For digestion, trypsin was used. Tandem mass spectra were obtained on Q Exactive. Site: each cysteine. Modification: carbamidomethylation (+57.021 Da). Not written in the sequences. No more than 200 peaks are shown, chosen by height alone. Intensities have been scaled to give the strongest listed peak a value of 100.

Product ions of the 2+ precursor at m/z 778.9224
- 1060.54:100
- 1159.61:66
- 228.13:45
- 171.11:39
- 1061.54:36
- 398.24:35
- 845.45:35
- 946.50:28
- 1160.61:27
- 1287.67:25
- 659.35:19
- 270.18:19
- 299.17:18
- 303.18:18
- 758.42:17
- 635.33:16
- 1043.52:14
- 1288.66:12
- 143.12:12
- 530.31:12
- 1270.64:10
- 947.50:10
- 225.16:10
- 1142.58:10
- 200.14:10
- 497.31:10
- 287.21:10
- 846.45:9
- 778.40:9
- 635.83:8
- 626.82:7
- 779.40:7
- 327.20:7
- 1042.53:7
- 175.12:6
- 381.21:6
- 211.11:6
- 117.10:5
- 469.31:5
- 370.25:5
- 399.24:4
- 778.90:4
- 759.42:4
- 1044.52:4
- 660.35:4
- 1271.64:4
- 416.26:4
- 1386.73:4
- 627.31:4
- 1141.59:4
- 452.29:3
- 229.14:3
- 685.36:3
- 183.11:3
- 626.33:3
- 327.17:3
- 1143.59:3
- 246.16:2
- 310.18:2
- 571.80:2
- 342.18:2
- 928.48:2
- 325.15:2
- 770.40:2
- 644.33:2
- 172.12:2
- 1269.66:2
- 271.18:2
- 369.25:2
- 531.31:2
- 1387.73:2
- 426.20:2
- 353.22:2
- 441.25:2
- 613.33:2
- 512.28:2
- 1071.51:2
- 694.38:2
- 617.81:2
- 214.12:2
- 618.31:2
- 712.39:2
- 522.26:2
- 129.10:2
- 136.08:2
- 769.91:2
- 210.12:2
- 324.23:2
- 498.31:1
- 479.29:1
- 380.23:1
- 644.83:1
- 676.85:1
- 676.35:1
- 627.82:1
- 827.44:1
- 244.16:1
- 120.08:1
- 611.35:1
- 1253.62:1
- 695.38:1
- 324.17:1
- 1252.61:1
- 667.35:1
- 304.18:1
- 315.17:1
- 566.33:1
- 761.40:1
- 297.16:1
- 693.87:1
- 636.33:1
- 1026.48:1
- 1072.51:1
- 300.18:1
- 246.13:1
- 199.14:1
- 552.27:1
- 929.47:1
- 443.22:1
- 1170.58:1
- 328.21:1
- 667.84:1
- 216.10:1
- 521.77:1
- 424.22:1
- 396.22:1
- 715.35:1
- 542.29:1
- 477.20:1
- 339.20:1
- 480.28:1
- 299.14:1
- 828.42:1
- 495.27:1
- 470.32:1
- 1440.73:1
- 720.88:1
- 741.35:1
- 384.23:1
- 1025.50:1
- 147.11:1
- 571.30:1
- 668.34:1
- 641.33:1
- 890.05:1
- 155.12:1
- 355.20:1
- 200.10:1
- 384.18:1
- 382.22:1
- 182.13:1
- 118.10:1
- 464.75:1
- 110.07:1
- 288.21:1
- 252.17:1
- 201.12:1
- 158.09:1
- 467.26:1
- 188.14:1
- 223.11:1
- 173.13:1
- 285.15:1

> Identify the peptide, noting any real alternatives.
VAVQVNTSVENIGAR
How sure: near certain

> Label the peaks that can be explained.
1060.54 y10, 1159.61 y11, 228.13 internal VQ, 171.11 b2, 1061.54 y10 M+1, 398.24 b4, 845.45 y8, 946.50 y9, 1160.61 y11 M+1, 1287.67 y12, 659.35 y6, 270.18 b3, 299.17 internal AVQ, 303.18 y3, 758.42 y7, 635.33 y12-H2O 2+, 1043.52 y10-NH3, 1288.66 y12 M+1, 143.12 a2, 530.31 y5, 1270.64 y12-NH3, 947.50 y9 M+1, 1142.58 y11-NH3, 200.14 internal VQ-CO, 497.31 b5, 846.45 y8 M+1, 635.83 y12-H2O 2+ M+1, 327.20 internal VQV, 1042.53 y10-H2O, 175.12 y1, 381.21 b4-NH3, 469.31 a5, 370.25 a4, 399.24 b4 M+1, 759.42 y7 M+1, 1044.52 y10-NH3 M+1, 660.35 y6 M+1, 1271.64 y12-NH3 M+1, 416.26 y4, 1386.73 y13, 1141.59 b11, 229.14 internal VQ M+1, 1143.59 y11-NH3 M+1, 246.16 y2, 571.80 y11-NH3 2+, 342.18 internal QVN, 928.48 y9-H2O, 644.33 y12 2+, 172.12 b2 M+1, 1269.66 y12-H2O, 271.18 b3 M+1, 531.31 y5 M+1, 1387.73 y13 M+1, 441.25 internal VQVN, 214.12 internal VN, 522.26 y10-NH3 2+, 769.91 precursor-H2O 2+, 498.31 b5 M+1, 479.29 b5-H2O, 380.23 b4-H2O, 644.83 y12 2+ M+1, 827.44 y8-H2O, 611.35 b6, 304.18 y3 M+1, 315.17 internal VNT, 297.16 internal VNT-H2O, 693.87 y13 2+, 636.33 y12-H2O 2+ M+2, 300.18 internal AVQ M+1, 929.47 y9-NH3, 443.22 internal QVNT, 328.21 internal VQV M+1, 216.10 internal NT, 521.77 y10-H2O 2+, 480.28 b5-NH3, 828.42 y8-NH3, 720.88 y14-NH3 2+, 571.30 y11-H2O 2+, 382.22 b4-NH3 M+1, 464.75 y9-H2O 2+, 252.17 b3-H2O, 158.09 y1-NH3, 285.15 internal NIG

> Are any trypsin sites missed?
No, none.

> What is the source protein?
ATP-dependent protease ATPase subunit HslU (hslU, A0ABX6EKX8, Methylocystis rosea), residues 370 to 384.

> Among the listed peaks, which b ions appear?
b2, b3, b4, b5, b6 and b11.